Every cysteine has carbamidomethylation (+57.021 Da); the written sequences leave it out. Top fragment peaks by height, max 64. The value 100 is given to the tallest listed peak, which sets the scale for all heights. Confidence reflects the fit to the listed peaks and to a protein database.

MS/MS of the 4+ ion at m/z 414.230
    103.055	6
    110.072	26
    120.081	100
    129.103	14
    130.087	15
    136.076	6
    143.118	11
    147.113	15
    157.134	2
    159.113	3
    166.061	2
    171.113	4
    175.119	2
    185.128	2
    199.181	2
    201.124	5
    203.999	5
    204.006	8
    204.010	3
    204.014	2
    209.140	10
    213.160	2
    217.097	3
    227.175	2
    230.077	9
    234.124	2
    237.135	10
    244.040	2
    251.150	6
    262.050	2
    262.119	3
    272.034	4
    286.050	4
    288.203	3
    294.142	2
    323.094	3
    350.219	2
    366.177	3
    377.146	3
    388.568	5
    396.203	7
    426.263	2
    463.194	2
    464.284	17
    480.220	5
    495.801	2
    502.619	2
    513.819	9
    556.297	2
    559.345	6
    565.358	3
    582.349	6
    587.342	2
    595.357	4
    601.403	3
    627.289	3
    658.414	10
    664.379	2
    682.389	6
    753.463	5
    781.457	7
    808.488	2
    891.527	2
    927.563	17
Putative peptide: FNDIHVPVRLESVK picked at isotope +1
Est. probability: 80%
Other contenders: FN(+0.98)DIHVPVRLESVK, 10%
From protein: Sister chromatid cohesion protein PDS5 homolog A (PDS5A, Q29RF7); Protein positions: 332-345; Species: Homo sapiens
Fragment matches for the first candidate:
110.072	imm H
120.081	imm F
129.103	y1-H2O
130.087	y1-NH3
147.113	y1
209.140	int. HV-CO
230.077	int. ND
234.124	a2
237.135	int. HV
251.150	int. IH
262.119	b2
350.219	int. IHV
366.177	int. DIH
377.146	b3
388.568	y10 3+
426.263	y11 3+
464.284	y8 2+
480.220	int. NDIH
502.619	y13 3+
513.819	y9 2+
582.349	y10 2+
595.357	int. PVRLE
627.289	b5
682.389	int. PVRLES
927.563	y8

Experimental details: The sample derives from Homo sapiens. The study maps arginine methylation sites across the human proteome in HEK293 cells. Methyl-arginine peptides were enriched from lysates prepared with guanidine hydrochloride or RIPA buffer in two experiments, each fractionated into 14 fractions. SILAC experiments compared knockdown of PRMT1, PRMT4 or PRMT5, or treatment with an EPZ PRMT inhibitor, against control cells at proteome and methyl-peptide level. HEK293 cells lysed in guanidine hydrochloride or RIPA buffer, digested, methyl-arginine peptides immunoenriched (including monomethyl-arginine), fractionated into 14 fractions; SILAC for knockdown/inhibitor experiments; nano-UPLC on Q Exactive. Experimental condition: strain: HEK293; material: cells; method: SILAC labelling; fraction: 03. The protein sample was treated with trypsin for digestion. Fragment ions were generated by HCD.